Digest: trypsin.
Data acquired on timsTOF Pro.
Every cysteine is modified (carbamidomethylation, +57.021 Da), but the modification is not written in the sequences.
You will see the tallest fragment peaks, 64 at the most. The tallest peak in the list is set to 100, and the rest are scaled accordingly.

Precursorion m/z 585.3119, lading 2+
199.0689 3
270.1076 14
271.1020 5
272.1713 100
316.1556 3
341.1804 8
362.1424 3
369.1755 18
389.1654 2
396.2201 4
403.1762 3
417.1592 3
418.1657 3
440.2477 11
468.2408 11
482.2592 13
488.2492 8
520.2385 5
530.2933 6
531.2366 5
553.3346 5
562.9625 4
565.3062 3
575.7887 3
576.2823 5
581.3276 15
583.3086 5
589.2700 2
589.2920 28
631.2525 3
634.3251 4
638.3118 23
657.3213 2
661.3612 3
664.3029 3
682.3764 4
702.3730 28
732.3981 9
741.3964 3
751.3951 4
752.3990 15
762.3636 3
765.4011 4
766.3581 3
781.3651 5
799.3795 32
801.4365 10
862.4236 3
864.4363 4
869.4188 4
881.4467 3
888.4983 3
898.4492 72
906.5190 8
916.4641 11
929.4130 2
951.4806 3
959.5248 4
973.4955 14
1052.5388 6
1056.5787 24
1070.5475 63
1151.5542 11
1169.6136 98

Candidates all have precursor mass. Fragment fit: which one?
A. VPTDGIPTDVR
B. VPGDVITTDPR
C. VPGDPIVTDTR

Final answer: B, VPGDVITTDPR. b and y ions matched to peaks: 3 for A, 13 for B and 5 for C.

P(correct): 99%
Assigned peaks:
y(2)+ 272.1713
precursor+ 1169.6136
b(9)+ 898.4492
y(10)+ 1070.5475
y(5)+ 589.2920
y(6)+ 702.3730
b(4)+ 369.1755
b(6)+ 581.3276
y(9)+ 973.4955
PGD internal 270.1076
PGDVI internal 482.2592
y(8)+ 916.4641
a(5)+ 440.2477
b(5)+ 468.2408
y(7)+ 801.4365
y(4)+ 488.2492
a(4)+ 341.1804
y(10)-H2O+ 1052.5388
a(6)+ 553.3346
PGDVIT internal 583.3086
b(7)+ 682.3764
b(8)-H2O+ 765.4011
Probable second peptide in the scan: DTAELSSSMVK (2+, m/z 584.28): b(4)+ 417.1592, y(6)+ 638.3118, y(7)+ 751.3951, y(9)+ 951.4806